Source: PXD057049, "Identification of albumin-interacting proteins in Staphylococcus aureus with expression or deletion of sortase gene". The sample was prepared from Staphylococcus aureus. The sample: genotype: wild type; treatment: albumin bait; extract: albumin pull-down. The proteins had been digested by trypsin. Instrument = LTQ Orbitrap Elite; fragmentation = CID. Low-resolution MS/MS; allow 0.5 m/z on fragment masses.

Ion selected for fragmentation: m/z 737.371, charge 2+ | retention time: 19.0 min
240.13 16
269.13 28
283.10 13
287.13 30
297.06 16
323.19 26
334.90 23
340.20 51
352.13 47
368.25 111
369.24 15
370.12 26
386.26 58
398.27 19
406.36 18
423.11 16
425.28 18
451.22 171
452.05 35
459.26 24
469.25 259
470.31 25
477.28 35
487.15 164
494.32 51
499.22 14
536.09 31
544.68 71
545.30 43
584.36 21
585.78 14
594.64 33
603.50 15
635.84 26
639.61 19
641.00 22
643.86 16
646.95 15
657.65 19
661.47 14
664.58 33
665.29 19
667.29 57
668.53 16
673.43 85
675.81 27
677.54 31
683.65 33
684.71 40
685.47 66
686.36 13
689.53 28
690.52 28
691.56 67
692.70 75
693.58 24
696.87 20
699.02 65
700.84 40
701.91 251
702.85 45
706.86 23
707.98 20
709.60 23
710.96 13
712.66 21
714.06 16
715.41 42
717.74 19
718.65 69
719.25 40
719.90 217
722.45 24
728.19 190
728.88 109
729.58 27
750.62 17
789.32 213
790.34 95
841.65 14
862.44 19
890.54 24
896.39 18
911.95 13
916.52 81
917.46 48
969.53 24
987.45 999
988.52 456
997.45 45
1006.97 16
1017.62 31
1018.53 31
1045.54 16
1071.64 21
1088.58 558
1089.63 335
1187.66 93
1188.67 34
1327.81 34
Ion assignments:
b4-H2O: 368.25
a5: 459.26
b5-H2O: 469.25
b5: 487.15
y8^2: 494.32
b7-H2O: 673.43
b7: 691.56
prec-H2O^2: 728.19
b8-NH3: 789.32
b8-NH3 isotope: 790.34
y8: 987.45
y8 isotope: 988.52
y9-NH3: 1071.64
y9: 1088.58
y9 isotope: 1089.63
b12: 1327.81
Peptide call: LGQSTGFDYTRTK
Confidence: strong
Modified residues: none; Molecular formula: C64H100N18O22; Monoisotopic mass: 1472.7260 Da; Backbone bonds with an ion: 4 of 12; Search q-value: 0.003; Residues whose order the peaks leave open: L1-S4, G6-F7, D8-T12